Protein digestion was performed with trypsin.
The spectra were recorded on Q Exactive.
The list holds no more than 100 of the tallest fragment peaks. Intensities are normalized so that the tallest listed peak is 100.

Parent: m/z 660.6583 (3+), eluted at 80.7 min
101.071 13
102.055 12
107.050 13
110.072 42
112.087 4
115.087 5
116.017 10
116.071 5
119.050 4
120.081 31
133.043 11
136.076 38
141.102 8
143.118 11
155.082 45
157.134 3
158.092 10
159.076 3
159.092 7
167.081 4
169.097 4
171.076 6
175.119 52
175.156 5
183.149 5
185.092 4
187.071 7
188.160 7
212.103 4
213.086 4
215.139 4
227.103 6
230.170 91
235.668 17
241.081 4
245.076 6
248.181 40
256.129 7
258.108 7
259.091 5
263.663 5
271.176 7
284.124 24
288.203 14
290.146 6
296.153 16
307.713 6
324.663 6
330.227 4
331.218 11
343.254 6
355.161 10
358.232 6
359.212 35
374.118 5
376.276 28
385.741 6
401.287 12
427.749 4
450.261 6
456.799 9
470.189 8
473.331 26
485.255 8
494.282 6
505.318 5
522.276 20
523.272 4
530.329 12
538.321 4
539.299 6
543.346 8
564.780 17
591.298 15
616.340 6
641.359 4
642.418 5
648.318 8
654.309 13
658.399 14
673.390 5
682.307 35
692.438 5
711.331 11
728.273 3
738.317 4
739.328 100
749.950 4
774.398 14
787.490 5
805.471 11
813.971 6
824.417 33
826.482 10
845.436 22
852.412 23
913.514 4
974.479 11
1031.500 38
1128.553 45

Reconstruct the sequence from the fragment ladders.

The neutral mass calculated from the precursor m/z 660.6583 and charge 3+ is 1978.953 Da.

The y-ion series, read from the C-terminus, with a start of 19.018 (water plus a proton):
y1 175.119: +156.101 = R
y2 288.203: +113.084 = L/I
y3 401.287: +113.084 = L/I
y4 530.329: +129.042 = E
y6 774.398: +244.069 = perhaps D + E, or M(+15.99) + P (order unknown)
y7 845.436: +71.038 = A
y8 974.479: +129.043 = E
y9 1031.500: +57.021 = G
y10 1128.553: +97.053 = P
Remaining mass between the last y ion and MH+: 851.41 = a gap (residues unknown)

b ladder, starting at 1.007 for a proton, read from the N-terminus:
b1 359.212: +358.205 = E with the terminal +229.16
b2 522.276: +163.064 = Y
b3 682.307: +160.031 = C(+57.02)
b4 739.328: +57.021 = G
b5 852.412: +113.084 = L/I

Result: [TMT6plex]-EYC[Carbamidomethyl]GLPGEA<244.069>ELLR, incomplete where a mass is shown. Any L could be I.

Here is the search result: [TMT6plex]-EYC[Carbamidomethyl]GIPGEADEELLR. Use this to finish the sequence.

244.069 = DE (calculated 244.070)
Its calculated mass is 1978.951 Da, and the precursor gives 1978.953.

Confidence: very strong, 99%
Fragment ions: 102.06 imm E | 112.09 imm R-NH3 | 133.04 imm C(cam) | 136.08 imm Y | 158.09 y1-NH3 | 175.12 y1 | 230.17 intact tag | 258.11 int. GEA | 271.18 y2-NH3 | 284.12 int. PGE | 288.20 y2 | 331.22 a1 | 355.16 int. PGEA | 359.21 b1 | 374.12 int. DEE | 401.29 y3 | 470.19 int. PGEAD | 494.28 a2 | 522.28 b2 | 530.33 y4 | 564.78 y10^2+ | 641.36 y5-H2O | 654.31 a3 | 682.31 b3 | 711.33 a4 | 739.33 b4 | 774.40 y6 | 824.42 a5 | 845.44 y7 | 852.41 b5 | 974.48 y8 | 1031.50 y9 | 1128.55 y10